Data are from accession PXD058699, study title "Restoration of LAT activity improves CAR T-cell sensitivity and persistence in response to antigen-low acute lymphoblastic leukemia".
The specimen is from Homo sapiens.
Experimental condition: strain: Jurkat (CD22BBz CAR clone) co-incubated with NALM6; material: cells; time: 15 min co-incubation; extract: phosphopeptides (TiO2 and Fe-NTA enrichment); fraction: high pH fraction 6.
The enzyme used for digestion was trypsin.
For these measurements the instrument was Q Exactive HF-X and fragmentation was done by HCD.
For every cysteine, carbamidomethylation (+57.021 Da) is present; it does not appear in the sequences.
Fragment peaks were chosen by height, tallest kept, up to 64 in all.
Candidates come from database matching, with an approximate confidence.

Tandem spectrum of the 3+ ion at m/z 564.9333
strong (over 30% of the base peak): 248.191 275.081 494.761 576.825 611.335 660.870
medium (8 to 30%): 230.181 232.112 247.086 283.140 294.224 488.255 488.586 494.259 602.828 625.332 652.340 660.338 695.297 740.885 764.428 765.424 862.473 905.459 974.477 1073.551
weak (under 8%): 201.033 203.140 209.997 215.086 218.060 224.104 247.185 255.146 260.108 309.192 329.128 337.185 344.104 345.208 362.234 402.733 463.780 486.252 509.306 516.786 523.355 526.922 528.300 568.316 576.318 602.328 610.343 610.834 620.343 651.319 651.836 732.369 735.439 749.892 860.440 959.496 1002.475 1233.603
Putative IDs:
  GGCVS[Phospho]PER[Label:13C(6)]GPTFNPK[Label:2H(4)] | secure
Error: +2.6 ppm; Backbone bonds with an ion: 10 of 14; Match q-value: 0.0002; Measured neutral mass: 1691.778 Da; Order taken from the database: V4-S5, G9-P10, P14-K15
Interpreted peaks:
- int GC, 218.060
- y2-H2O, 230.181
- int CV-CO, 232.112
- a3, 247.086
- y2, 248.191
- int CV, 260.108
- b3, 275.081
- y3-NH3, 345.208
- y3, 362.234
- y8^2+, 463.780
- y4, 509.306
- y13^3+, 526.922
- y9^2+, 528.300
- y10-NH3^2+, 568.316
- y10^2+, 576.825
- y5, 610.343
- y11-H3PO4^2+, 611.335
- y11-H2O^2+, 651.319
- y12-H3PO4^2+, 660.870
- y13-H3PO4^2+, 740.885
- y7, 764.428